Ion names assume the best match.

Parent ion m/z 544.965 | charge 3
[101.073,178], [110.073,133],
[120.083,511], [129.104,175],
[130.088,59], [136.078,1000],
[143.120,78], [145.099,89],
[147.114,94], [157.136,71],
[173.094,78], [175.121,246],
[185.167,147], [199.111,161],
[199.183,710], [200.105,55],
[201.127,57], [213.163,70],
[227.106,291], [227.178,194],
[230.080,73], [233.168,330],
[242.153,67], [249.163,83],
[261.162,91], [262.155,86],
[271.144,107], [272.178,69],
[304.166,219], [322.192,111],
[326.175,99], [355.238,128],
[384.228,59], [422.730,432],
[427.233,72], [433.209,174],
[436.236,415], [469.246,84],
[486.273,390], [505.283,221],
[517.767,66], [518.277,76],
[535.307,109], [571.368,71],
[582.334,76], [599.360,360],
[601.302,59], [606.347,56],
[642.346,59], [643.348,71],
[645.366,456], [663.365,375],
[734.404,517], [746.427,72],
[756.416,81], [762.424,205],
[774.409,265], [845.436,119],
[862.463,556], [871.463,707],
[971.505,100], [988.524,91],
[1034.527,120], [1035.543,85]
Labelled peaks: 175.121 [y1 +R]; 304.166 [y2 +E]; 433.209 [y3 +E]; 645.366 [y5 +VL]; 774.409 [y6 +E]; 871.463 [y7 +P]; 436.236 [y7^2]; 1034.527 [y8 +Y]; 517.767 [y8^2]; 486.273 [b5]; 599.360 [b6 +I]; 762.424 [b7 +Y]; 988.524 [b9 +PE]; 427.233 [y7-18^2]; 199.111 [b2-17]; 469.246 [b5-17]; 582.334 [b6-17]; 971.505 [b9-17]; 571.368 [a6]; 185.167 [internal VI-28]; 213.163 [internal VI]; 227.106 [internal PE]; 271.144 [internal GNV]; 326.175 [internal PEV]; 384.228 [internal GNVI]; 136.078 [Imm-Y]
ID: SKGNVIYPEVLEER (99%)
Molecular formula: C72H117N19O24; Theoretical neutral mass: 1631.8519 Da; Backbone bonds with an ion: 8 of 13; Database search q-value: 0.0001; Species: Leuconostoc gasicomitatum
Likely interfering peptide: LIQAGANVFR/2 at m/z 544.82, with 227.178 [b2]; 322.192 [y2]; 355.238 [b3]; 535.307 [y4]; 606.347 [y5]; 663.365 [y6]; 734.404 [y7]; 862.463 [y8]

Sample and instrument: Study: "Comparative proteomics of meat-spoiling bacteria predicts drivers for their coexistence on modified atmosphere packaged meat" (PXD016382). The sample: material: bacterial cells; medium: meat simulation medium; time: exponential growth phase. The enzyme used for digestion was trypsin. Fragmentation by HCD; spectra measured on Q Exactive HF-X.